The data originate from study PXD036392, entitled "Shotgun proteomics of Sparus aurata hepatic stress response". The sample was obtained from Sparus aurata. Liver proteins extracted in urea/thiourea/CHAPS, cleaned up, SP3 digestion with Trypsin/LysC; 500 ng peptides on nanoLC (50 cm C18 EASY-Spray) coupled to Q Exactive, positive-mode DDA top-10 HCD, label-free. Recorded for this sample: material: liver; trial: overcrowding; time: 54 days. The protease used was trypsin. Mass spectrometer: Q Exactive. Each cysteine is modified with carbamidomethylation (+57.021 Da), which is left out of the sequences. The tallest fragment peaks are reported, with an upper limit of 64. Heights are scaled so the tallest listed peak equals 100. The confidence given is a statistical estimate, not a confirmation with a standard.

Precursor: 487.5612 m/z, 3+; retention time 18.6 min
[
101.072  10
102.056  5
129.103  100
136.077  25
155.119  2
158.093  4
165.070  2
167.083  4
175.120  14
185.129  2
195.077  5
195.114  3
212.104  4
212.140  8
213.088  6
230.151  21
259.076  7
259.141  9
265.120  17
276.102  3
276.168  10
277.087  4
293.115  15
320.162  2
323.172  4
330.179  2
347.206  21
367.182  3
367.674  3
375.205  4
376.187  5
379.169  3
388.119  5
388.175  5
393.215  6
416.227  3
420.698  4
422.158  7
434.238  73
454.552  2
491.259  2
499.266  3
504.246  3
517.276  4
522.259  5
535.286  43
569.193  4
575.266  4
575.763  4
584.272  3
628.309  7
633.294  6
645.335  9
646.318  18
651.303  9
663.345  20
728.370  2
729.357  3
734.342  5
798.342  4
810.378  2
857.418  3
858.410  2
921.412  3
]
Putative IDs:
  TKYEEM(+15.99)QTSATR - 0.98
Calculated mass: 1459.6613 Da
Error: +0.3 ppm
Share of listed intensity explained: 69%
Bond coverage: 10 of 11
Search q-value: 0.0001
Neutral mass: 1459.662 Da
Residues whose order the peaks leave open: T1-K2
Labelled peaks:
[
101.072  10 "imm. Q"
102.056  5 "imm. E"
129.103  100 "n/a"
136.077  25 "imm. Y"
155.119  2 "n/a"
158.093  4 "y1-NH3"
165.070  2 "n/a"
167.083  4 "n/a"
175.120  14 "y1"
185.129  2 "n/a"
195.077  5 "n/a"
195.114  3 "n/a"
212.104  4 "n/a"
212.140  8 "b2-H2O"
213.088  6 "n/a"
230.151  21 "b2"
259.076  7 "int(EM(+15.99)-H2O)"
259.141  9 "y2-NH3"
265.120  17 "int(YE-CO)"
276.102  3 "int(M(+15.99)Q)"
276.168  10 "y2"
277.087  4 "int(EM(+15.99))"
293.115  15 "int(YE)"
320.162  2 "n/a"
323.172  4 "y6-H2O^2"
330.179  2 "y3-NH3"
347.206  21 "y3"
367.182  3 "n/a"
367.674  3 "n/a"
375.205  4 "b3-H2O"
376.187  5 "b3-NH3"
379.169  3 "n/a"
388.119  5 "n/a"
388.175  5 "n/a"
393.215  6 "b3"
416.227  3 "y4-H2O"
420.698  4 "n/a"
422.158  7 "int(YEE)"
434.238  73 "y4"
454.552  2 "n/a"
491.259  2 "n/a"
499.266  3 "n/a"
504.246  3 "b4-H2O"
517.276  4 "y5-H2O"
522.259  5 "b4"
535.286  43 "y5"
569.193  4 "int(YEEM(+15.99))"
575.266  4 "n/a"
575.763  4 "n/a"
584.272  3 "n/a"
628.309  7 "n/a"
633.294  6 "b5-H2O"
645.335  9 "y6-H2O"
646.318  18 "y6-NH3"
651.303  9 "b5"
663.345  20 "y6"
728.370  2 "n/a"
729.357  3 "n/a"
734.342  5 "b6-CH4SO"
798.342  4 "b6"
810.378  2 "y7"
857.418  3 "n/a"
858.410  2 "n/a"
921.412  3 "y8-H2O"
]